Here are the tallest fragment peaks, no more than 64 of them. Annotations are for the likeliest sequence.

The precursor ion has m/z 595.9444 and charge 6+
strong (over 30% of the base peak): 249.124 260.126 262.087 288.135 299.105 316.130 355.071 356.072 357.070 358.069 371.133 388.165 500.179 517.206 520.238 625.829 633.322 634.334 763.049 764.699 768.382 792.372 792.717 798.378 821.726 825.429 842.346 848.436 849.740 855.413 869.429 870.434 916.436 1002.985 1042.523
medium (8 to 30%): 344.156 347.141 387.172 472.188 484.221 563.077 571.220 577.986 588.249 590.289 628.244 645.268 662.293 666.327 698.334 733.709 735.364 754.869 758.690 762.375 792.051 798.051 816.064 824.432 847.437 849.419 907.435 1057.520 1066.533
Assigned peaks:
260.126: y3
821.726: y22+++
517.206: b4
388.165: b3
855.413: y23+++
371.133: b3-NH3
500.179: b4-NH3
869.429: y16++
768.382: y21+++
1042.523: y10
842.346: b8-H2O
628.244: b6-NH3
666.327: y7-H2O
645.268: b6
387.172: WEA internal
344.156: AGNT internal
590.289: y11++
588.249: b5
484.221: y5
571.220: b5-NH3
347.141: C[Carbamidomethyl]SV internal
Interpretation: SNWEAGNTFTC[Carbamidomethyl]SVLHEGLHNHHTEKSLSHSPG (confidence 0.90)
PTMs: carbamidomethylation on C11 | Calculated mass: 3569.6131 Da | Mass error: +2.7 ppm | Explained intensity: 33% | Backbone bonds with an ion: 12 of 31 | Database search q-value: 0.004

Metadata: This sample is of Arabidopsis thaliana origin. Co-immunoprecipitation with tagged NEXT complex subunits (ZCCHC8A, ZCCHC8B, RBM7) and SERRATE from Arabidopsis flowers was used to identify interaction partners, compared with control IPs in wild-type Col-0. The study tests whether SERRATE recruits the nuclear exosome targeting complex to degrade primary miRNA precursors. Flowers ground in liquid nitrogen, lysed, anti-GFP or anti-FLAG magnetic microbead IP (μMACS), elution, trypsin digestion; nanoLC-MS/MS on EASY-nanoLC-1000 with Q Exactive Plus; Mascot/Proline, spectral counting. Digestion of the proteins employed trypsin.